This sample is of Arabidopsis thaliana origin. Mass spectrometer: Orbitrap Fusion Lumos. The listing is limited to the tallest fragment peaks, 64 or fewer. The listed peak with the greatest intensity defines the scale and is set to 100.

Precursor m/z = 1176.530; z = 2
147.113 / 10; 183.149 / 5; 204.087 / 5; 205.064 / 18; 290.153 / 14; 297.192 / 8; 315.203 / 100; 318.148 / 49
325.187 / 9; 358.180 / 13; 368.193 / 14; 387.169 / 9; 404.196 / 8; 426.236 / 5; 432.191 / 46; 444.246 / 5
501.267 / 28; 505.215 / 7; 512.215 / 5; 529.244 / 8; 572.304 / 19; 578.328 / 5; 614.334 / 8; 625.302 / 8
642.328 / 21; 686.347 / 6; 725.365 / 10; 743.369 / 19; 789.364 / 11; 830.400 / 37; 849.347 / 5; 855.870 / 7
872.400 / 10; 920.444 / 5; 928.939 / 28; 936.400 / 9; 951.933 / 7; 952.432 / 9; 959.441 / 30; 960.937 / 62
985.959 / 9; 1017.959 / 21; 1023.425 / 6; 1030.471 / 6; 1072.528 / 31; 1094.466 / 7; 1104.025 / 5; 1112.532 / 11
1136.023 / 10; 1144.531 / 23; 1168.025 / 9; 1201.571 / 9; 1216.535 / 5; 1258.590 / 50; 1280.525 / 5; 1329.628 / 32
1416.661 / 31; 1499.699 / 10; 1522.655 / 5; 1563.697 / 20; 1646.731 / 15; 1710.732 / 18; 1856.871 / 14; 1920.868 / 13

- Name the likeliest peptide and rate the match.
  {"M(ox)GINPIM(ox)M(ox)SAGELESGNAGEPAK": "99%"}

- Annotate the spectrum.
  m/z 147.113: y1
m/z 315.203: y3
m/z 444.246: y4
m/z 501.267: y5
m/z 572.304: y6
m/z 686.347: y7
m/z 743.369: y8
m/z 830.400: y9
m/z 959.441: y10
m/z 1072.528: y11
m/z 1201.571: y12
m/z 1258.590: y13
m/z 1329.628: y14
m/z 1416.661: y15
m/z 1563.697: y16
m/z 1710.732: y17
m/z 855.870: y17++
m/z 1920.868: y19
m/z 960.937: y19++
m/z 1017.959: y20++
m/z 205.064: b2
m/z 318.148: b3
m/z 432.191: b4
m/z 529.244: b5
m/z 642.328: b6
m/z 789.364: b7
m/z 936.400: b8
m/z 1023.425: b9
m/z 1094.466: b10
m/z 1280.525: b12
m/z 1522.655: b14
m/z 297.192: y3-H2O
m/z 426.236: y4-H2O
m/z 725.365: y8-H2O
m/z 1499.699: y16-CH4SO
m/z 1646.731: y17-CH4SO
m/z 1856.871: y19-CH4SO
m/z 928.939: y19-CH4SO++
m/z 951.933: y19-H2O++
m/z 952.432: y19-NH3++
m/z 985.959: y20-CH4SO++
m/z 368.193: b4-CH4SO
m/z 512.215: b5-NH3
m/z 578.328: b6-CH4SO
m/z 625.302: b6-NH3
m/z 872.400: b8-CH4SO
m/z 1030.471: b10-CH4SO
m/z 1216.535: b12-CH4SO
m/z 290.153: a3
m/z 404.196: a4
m/z 614.334: a6
m/z 1144.531: prec-CH4SO++
m/z 1168.025: prec-NH3++
m/z 325.187: int(INP)
m/z 358.180: int(PIM(ox))
m/z 505.215: int(PIM(ox)M(ox))

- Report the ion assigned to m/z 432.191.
  You are looking at b4 at m/z 432.191, which corresponds to the first 4 residues (MGIN), charge 1+.

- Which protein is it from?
  Ribulose bisphosphate carboxylase/oxygenase activase, chloroplastic (RCA, P10896), residues 182 to 204.

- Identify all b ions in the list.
  b2, b3, b4, b5, b6, b7, b8, b9, b10, b12 and b14.